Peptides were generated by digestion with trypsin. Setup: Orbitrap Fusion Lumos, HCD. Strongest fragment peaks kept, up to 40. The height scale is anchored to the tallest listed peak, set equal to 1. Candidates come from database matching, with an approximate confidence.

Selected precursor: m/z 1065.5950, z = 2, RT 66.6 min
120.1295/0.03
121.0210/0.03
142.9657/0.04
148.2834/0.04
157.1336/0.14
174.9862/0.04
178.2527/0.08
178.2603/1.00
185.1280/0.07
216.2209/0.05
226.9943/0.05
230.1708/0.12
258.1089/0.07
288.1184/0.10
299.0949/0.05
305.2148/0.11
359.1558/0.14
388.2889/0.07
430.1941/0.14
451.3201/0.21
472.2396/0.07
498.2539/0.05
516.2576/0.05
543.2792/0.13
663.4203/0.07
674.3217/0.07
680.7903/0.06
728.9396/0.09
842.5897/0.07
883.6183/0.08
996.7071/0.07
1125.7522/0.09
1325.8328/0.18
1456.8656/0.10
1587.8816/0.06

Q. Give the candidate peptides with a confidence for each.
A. AITDAAMMAEELK[+304.2071]K[+304.2071] (confident)

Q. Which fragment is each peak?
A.
451.32  y1
1325.83  y6
157.13  a2
359.16  internal TDAA
543.28  b6
305.21  tag ion
288.12  internal TDA
1456.87  y7
728.94  y7^2
1125.75  y4
883.62  y2
674.32  b7
185.13  b2
996.71  y3
472.24  b5
258.11  internal DAA